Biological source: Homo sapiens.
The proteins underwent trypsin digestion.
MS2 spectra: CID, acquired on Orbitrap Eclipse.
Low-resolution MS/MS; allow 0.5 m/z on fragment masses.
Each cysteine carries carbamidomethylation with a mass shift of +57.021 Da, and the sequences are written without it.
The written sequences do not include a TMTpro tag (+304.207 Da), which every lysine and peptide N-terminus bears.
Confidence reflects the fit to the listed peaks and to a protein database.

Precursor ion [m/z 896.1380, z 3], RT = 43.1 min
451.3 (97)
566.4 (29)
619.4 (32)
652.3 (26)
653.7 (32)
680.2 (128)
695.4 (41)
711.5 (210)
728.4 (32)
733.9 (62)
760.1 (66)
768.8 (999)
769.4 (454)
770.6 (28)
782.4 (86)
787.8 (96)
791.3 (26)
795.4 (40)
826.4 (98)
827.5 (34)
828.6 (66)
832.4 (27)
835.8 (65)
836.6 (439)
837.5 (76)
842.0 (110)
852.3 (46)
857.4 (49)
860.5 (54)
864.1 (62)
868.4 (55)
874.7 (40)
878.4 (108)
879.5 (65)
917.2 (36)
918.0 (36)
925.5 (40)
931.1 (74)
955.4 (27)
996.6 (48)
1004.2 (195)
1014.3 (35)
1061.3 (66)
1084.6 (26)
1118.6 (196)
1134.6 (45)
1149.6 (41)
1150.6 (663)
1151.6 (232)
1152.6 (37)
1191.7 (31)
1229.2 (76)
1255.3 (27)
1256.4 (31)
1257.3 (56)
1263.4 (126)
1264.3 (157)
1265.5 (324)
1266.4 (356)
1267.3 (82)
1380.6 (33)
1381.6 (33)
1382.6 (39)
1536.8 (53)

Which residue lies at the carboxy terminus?
Lysine (K).

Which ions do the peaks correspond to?
451.3 y1 +K; 566.4 y2 +D; 695.4 y3 +E; 826.4 y4 +M; 925.5 y5 +V; 1150.6 y7 +PQ; 1265.5 y8 +D; 1380.6 y9 +D; 1004.2 y12++ +PPK; 1134.6 y14++ +TC; 680.2 b3 +NTC; 711.5 b7++; 1536.8 b8 +D; 768.8 b8++; 931.1 b11++ +PQV; 996.6 b12++ +M; 1118.6 b14++ +ED; 857.4 b5-NH3; 652.3 a3; 827.5 y4 isotope; 1151.6 y7 isotope; 1381.6 y9 isotope

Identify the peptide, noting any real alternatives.
NTCPPKDDPQVMEDK
Confidence in the match: very strong, 99%

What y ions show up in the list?
y1, y2, y3, y4, y5, y7, y8, y9, y12 and y14.

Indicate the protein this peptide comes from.
Proline-rich protein 3 (PRR3, P79522), residues 141 to 155.

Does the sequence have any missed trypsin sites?
1 missed, following K6.